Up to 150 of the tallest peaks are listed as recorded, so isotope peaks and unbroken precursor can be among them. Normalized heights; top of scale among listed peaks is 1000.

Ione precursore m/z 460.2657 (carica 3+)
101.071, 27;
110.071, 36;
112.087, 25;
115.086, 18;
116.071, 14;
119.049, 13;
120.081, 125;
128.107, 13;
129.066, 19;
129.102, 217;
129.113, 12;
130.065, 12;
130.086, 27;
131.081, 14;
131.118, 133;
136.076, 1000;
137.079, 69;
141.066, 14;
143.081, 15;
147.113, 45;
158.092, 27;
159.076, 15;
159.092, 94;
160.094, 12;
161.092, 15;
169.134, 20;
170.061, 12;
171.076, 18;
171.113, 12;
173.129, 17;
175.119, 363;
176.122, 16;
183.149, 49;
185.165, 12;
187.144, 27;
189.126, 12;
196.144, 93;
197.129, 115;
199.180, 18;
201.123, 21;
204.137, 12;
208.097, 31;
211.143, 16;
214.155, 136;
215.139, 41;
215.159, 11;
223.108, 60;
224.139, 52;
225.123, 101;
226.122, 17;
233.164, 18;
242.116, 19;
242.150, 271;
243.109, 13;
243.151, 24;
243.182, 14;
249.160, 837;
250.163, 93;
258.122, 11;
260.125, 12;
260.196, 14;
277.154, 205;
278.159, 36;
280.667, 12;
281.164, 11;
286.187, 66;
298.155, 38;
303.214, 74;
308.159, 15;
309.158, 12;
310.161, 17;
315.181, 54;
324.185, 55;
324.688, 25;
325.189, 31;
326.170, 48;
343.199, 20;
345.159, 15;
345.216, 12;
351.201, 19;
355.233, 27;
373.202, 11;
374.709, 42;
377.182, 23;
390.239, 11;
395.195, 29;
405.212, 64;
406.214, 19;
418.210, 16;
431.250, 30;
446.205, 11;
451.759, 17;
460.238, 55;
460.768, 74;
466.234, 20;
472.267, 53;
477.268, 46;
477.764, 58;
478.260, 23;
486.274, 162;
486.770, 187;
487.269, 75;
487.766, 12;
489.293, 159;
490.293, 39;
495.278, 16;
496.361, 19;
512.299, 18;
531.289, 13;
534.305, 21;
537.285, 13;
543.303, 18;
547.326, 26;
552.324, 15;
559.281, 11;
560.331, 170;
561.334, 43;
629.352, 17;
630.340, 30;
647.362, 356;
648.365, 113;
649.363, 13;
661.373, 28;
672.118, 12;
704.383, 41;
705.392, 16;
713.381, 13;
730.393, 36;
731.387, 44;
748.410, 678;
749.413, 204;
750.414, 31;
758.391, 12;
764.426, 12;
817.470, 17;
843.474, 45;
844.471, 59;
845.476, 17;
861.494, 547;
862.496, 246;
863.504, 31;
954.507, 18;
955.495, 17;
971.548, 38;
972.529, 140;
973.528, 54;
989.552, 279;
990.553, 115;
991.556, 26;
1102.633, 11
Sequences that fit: {"IYIQLTSAWKR": 0.99}
Calculated monoisotopic mass: 1377.7769 Da
Error: -1.2 ppm
Matched intensity: 78%
Order taken from the database: I1-Y2
Annotated peaks: 101.071 = immonium Q | 112.087 = immonium R-NH3 | 129.113 = immonium R | 131.081 = internal SA-CO | 136.076 = immonium Y | 137.079 = immonium Y 13C | 141.066 = internal SA-H2O | 158.092 = y1-NH3 | 159.076 = internal SA | 159.092 = immonium W | 160.094 = immonium W 13C | 175.119 = y1 | 176.122 = y1 13C | 187.144 = internal LT-CO | 197.129 = internal LT-H2O | 214.155 = internal IQ-CO | 215.139 = internal LT | 215.159 = internal IQ-CO 13C | 242.150 = internal IQ | 243.151 = internal IQ 13C | 249.160 = a2 | 250.163 = a2 13C | 258.122 = internal AW | 260.125 = internal TSA | 277.154 = b2 | 278.159 = b2 13C | 280.667 = y4++ | 286.187 = y2-NH3 | 303.214 = y2 | 315.181 = y5-H2O++ | 324.185 = y5++ | 324.688 = y5++ 13C | 325.189 = internal QLT-H2O | 343.199 = internal QLT | 355.233 = internal IQL | 374.709 = y6++ | 390.239 = b3 | 405.212 = internal YIQ | 406.214 = internal YIQ 13C | 431.250 = y7++ | 446.205 = internal TSAW | 472.267 = y3-NH3 | 486.274 = y8-H2O++ | 486.770 = y8-NH3++ | 487.269 = y8-NH3++ 13C | 487.766 = y8-NH3++ 13C2 | 489.293 = y3 | 490.293 = y3 13C | 495.278 = y8++ | 543.303 = y4-NH3 | 560.331 = y4 | 561.334 = y4 13C | 629.352 = y5-H2O | 630.340 = y5-NH3 | 647.362 = y5 | 648.365 = y5 13C | 649.363 = y5 13C2 | 730.393 = y6-H2O | 731.387 = y6-NH3 | 748.410 = y6 | 749.413 = y6 13C | 750.414 = y6 13C2 | 844.471 = y7-NH3 | 845.476 = y7-NH3 13C | 861.494 = y7 | 862.496 = y7 13C | 863.504 = y7 13C2 | 971.548 = y8-H2O | 972.529 = y8-NH3 | 973.528 = y8-NH3 13C | 989.552 = y8 | 990.553 = y8 13C | 991.556 = y8 13C2 | 1102.633 = y9

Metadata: Recorded for this sample: run type: standard. Fragmentation method: HCD. No biological sample was used; the peptides were synthesised.